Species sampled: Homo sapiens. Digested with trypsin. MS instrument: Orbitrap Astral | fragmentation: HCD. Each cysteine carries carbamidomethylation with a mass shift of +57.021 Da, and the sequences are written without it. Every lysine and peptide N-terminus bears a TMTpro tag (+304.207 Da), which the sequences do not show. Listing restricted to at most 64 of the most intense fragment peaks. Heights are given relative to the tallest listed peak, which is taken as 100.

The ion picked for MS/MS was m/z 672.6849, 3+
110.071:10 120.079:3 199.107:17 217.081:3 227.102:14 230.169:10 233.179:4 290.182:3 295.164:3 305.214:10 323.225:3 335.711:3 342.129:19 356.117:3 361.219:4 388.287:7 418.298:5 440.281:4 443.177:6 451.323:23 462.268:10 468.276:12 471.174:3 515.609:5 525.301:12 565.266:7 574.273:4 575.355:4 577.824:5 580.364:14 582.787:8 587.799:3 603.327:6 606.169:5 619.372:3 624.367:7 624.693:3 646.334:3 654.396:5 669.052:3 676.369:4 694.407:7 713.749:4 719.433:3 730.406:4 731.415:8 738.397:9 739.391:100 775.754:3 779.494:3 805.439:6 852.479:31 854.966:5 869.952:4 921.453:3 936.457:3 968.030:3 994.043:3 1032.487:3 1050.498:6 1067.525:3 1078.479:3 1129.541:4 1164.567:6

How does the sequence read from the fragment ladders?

Since the precursor at m/z 672.6849 has charge 3+, its neutral mass is 2015.033 Da.

From a start of water plus a proton (19.018), the y ions read from the C-terminal end:
y1 451.323: +432.305 = K(+304.21)
y2 580.364: +129.041 = E
y3 694.407: +114.043 = N
y 1067.525: +373.118 = a gap of unknown composition
y 1164.567: +97.042 = P
Mass difference, last y ion to MH+: 851.47 = a gap of unknown composition

From the N-terminus, the b series, with one proton (1.007) as its origin:
b1 468.276: +467.269 = Y with the terminal +304.21
b2 525.301: +57.025 = G
b3 624.367: +99.066 = V
b4 739.391: +115.024 = D
b5 852.479: +113.088 = L/I

Combined: YGVDLP<gap 373.118>NEK. These steps give only the mass of each gap. I and L are not distinguished.

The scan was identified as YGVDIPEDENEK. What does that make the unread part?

EDE weighs 373.112, for the gap of 373.118.
Its calculated mass is 2015.034 Da, and the precursor gives 2015.033.

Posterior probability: 99%
Ions assigned:
mz,ion
739.391,b4
852.479,b5
451.323,y1
342.129,int. PED
199.107,int. PE-CO
227.102,int. PE
580.364,y2
525.301,b2
468.276,b1
305.214,cleaved tag
582.787,y7++
694.407,y3
624.367,b3
1164.567,y7
1050.498,y6-NH3
805.439,y4-H2O
440.281,a1
574.273,y7-NH3++
921.453,y5-NH3
471.174,int. PEDE
1067.525,y6